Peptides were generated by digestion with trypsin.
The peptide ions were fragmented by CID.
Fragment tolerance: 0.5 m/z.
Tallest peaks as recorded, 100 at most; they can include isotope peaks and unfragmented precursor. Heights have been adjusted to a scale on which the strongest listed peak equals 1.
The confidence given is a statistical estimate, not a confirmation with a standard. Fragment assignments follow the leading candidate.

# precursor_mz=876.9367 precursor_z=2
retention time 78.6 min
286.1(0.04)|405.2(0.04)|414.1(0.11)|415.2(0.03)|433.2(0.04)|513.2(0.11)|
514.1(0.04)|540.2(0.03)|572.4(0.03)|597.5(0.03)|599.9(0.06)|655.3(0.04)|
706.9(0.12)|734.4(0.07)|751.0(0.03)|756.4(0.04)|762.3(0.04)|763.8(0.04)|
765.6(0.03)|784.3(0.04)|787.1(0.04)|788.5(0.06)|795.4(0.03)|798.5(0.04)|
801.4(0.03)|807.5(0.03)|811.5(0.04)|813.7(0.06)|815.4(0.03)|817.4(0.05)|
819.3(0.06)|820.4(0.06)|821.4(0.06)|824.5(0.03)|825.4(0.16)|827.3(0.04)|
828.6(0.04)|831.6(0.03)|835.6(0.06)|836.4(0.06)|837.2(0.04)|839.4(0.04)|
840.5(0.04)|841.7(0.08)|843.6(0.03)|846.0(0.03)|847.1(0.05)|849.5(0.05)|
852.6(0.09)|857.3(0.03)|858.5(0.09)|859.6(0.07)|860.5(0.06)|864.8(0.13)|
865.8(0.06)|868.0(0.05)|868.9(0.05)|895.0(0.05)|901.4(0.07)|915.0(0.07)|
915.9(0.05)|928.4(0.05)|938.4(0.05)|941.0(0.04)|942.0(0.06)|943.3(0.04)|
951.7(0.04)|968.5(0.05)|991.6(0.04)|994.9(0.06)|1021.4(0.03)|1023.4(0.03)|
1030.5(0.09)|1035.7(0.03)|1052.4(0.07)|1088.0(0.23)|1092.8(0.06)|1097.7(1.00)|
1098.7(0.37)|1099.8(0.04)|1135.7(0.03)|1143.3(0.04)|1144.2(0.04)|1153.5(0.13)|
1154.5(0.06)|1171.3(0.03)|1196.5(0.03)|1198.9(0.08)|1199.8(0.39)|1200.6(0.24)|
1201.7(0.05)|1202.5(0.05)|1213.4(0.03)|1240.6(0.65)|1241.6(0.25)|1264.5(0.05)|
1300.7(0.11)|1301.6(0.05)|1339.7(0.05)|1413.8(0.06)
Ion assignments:
540.2,y4
572.4,a5
655.3,y5
798.5,b7-NH3
807.5,y7-H2O
815.4,b7
825.4,y7
938.4,y8
1135.7,y10-H2O
1153.5,y10
1154.5,y10 isotope
1300.7,y11
1301.6,y11 isotope
1413.8,y12
Suggested sequence: LPEIFTNLGLDYDDK
Certainty: very strong
Modifications: none | Precursor error: -1.7 ppm | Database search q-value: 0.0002 | Precursor neutral mass: 1751.859 Da | Residues whose order the peaks leave open: L1-E3, T6-N7, G9-L10, Y12-K15